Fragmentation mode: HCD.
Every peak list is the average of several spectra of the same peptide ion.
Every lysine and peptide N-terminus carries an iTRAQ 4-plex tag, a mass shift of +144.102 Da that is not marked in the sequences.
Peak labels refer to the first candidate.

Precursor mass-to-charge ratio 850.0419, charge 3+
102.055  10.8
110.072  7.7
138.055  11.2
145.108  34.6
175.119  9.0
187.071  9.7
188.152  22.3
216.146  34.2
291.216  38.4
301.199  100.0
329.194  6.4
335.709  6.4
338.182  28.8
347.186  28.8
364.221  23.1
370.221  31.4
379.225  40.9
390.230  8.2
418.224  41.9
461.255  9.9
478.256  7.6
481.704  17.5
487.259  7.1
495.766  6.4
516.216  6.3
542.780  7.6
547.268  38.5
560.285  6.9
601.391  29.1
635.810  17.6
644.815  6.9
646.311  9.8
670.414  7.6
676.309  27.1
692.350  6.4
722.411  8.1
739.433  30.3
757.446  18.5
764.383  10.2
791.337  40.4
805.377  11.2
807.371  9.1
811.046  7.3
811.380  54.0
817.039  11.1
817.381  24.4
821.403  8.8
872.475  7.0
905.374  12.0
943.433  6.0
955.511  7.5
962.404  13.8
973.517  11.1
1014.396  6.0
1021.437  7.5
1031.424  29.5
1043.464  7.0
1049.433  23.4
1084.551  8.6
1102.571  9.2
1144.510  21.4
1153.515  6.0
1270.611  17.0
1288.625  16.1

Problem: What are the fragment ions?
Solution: y1 +K 291.216 | y4 +PGR 601.391 | y4++ 301.199 | b1 +A 216.146 | b2 +M 347.186 | b3 +A 418.224 | b4 +E 547.268 | b5 +E 676.309 | b6 +D 791.337 | b7 +N 905.374 | b8 +G 962.404 | b9 +S 1049.433 | y5-H3PO4 670.414 | y5-H3PO4++ 335.709 | y6-H3PO4 757.446 | y6-H3PO4++ 379.225 | y7-H3PO4 872.475 | y8-H3PO4 973.517 | y8-H3PO4++ 487.259 | y9-H3PO4 1102.571 | y11-H3PO4 1288.625 | y11-H3PO4++ 644.815 | b9-H2O 1031.424 | b10-H2O 1144.510 | a1 188.152 | a3 390.230 | a9 1021.437 | prec-H3PO4+++ 817.381 | internal-GE 187.071 | Imm-E 102.055 | tag ion 145.108

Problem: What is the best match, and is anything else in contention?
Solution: AMAEEDNGSIGEETDSS[Phospho]PGRK (98%)

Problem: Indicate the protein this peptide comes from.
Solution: Stromal interaction molecule 1 (Stim1, P70302), residues 652 to 672.